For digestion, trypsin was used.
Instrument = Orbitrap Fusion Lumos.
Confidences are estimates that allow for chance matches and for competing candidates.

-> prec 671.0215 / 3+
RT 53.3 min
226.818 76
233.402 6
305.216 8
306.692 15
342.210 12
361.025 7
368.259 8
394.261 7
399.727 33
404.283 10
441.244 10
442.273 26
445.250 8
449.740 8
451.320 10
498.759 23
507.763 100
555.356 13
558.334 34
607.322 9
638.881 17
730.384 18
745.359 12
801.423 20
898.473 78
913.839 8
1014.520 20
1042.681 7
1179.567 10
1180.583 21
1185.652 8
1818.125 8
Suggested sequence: [TMTpro]-HLGADTDVPAGDIGVGGR
Assignment confidence: 99%
Close rivals: none
Modifications: a TMTpro tag on the N-terminus | Calculated monoisotopic mass: 2010.0455 Da | Matched intensity: 67% | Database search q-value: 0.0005 | Residues whose order the peaks leave open: T6-D7, G11-D12, G14-R18
Peak assignments:
- cleaved tag, 305.216
- b3^2, 306.692
- b4^2, 342.210
- b5^2, 399.727
- b6-18^2, 441.244
- b1, 442.273
- y5, 445.250
- y10^2, 449.740
- b7-18^2, 498.759
- b7^2, 507.763
- b2, 555.356
- y6, 558.334
- y13^2, 607.322
- y8, 730.384
- y9, 801.423
- y10, 898.473
- b7, 1014.520